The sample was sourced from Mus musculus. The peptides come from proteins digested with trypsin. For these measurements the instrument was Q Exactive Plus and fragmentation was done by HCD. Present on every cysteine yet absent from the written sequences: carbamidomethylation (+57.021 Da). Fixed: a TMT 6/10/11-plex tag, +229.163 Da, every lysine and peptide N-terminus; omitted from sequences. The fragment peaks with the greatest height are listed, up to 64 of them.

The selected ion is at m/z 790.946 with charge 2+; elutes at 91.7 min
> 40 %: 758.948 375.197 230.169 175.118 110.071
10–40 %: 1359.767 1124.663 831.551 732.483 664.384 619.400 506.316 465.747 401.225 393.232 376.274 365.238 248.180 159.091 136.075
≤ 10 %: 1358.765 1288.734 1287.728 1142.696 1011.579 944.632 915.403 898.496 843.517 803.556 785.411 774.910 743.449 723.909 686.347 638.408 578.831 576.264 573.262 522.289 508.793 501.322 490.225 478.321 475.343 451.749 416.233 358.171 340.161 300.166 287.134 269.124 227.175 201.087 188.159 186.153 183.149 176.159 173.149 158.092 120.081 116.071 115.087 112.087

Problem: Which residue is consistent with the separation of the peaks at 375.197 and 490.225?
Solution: That is a gap of 115.028, so it matches aspartate (D) (residue mass 115.027).

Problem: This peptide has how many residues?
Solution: Residue count: 11.

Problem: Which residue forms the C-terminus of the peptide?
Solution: Arginine (R)

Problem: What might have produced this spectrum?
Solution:
1. YLLLVLM[+15.9949]DAER | 99%

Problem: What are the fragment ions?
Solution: imm(R-NH3) at 112.087 | imm(Y) at 136.075 | y(1)-NH3 at 158.092 | y(1) at 175.118 | tag ion at 230.169 | y(2)-NH3 at 287.134 | y(3)-NH3 at 358.171 | a(1) at 365.238 | y(3) at 375.197 | b(1) at 393.232 | a(2) at 478.321 | y(4) at 490.225 | b(2) at 506.316 | y(5)-CH4SO at 573.262 | b(3) at 619.400 | y(6)-CH4SO at 686.347 | b(4) at 732.483 | p-CH4SO++ at 758.948 | y(7)-CH4SO at 785.411 | a(5) at 803.556 | b(5) at 831.551 | y(8)-CH4SO at 898.496 | b(6) at 944.632 | y(9)-CH4SO at 1011.579 | y(10)-CH4SO at 1124.663 | b(8)-CH4SO at 1142.696

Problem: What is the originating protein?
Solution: Signal recognition particle subunit SRP68 (Srp68, Q8BMA6), residues 122 to 132.